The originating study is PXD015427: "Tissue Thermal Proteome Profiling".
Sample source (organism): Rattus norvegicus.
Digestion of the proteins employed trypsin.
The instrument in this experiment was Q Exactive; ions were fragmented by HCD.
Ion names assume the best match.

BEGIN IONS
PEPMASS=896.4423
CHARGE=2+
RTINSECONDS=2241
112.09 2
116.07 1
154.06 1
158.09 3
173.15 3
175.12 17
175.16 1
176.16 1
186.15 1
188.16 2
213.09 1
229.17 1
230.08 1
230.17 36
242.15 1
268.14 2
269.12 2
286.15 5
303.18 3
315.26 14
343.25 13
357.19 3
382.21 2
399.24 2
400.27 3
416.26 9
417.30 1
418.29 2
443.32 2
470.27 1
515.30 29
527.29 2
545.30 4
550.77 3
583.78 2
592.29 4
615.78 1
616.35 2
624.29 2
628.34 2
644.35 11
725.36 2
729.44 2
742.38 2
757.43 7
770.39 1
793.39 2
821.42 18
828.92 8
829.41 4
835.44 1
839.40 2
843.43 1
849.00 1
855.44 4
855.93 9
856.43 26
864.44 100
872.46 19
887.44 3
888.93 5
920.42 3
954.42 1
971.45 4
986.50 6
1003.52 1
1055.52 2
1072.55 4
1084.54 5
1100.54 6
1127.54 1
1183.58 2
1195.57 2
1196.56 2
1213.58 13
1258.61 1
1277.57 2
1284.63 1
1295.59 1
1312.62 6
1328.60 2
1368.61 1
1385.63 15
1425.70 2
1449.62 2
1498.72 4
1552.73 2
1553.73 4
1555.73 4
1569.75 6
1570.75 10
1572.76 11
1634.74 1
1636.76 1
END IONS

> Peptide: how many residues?
A total of 13 residues.

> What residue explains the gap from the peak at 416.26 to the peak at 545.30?
The residue matching the gap of 129.04 is glutamate (E), residue mass 129.04.

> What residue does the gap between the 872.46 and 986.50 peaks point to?
Gap: 114.04 | Match: asparagine (N) | Residue mass: 114.04

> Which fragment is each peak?
m/z 112.09: immonium R-17
m/z 158.09: y1-17
m/z 175.12: y1
m/z 230.17: cleaved tag
m/z 286.15: y2-17
m/z 303.18: y2
m/z 315.26: a1
m/z 343.25: b1
m/z 399.24: y3-17
m/z 400.27: b2
m/z 416.26: y3
m/z 515.30: b3
m/z 527.29: y4-18
m/z 545.30: y4
m/z 616.35: a4
m/z 628.34: y5-64
m/z 644.35: b4
m/z 729.44: a5
m/z 742.38: y6-64
m/z 757.43: b5
m/z 856.43: y7-64
m/z 864.44: precursor-64^2+
m/z 872.46: b6
m/z 887.44: precursor-18^2+
m/z 920.42: y7
m/z 971.45: y8-64
m/z 986.50: b7
m/z 1072.55: a8
m/z 1084.54: y9-64
m/z 1100.54: b8
m/z 1183.58: b9-64
m/z 1213.58: y10-64
m/z 1277.57: y10
m/z 1312.62: b10-64
m/z 1328.60: y11-64
m/z 1385.63: y12-64
m/z 1425.70: b11-64
m/z 1449.62: y12

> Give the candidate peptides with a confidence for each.
* [TMT6plex]-IGDELDNNM[Oxidation]ELQR (confidence 99%)

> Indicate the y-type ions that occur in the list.
y1, y2, y3, y4, y7, y10 and y12.

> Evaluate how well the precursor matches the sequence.
The calculated m/z equals 896.4409; accordingly, the error equals +1.6 ppm.

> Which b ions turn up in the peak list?
b1, b2, b3, b4, b5, b6, b7 and b8.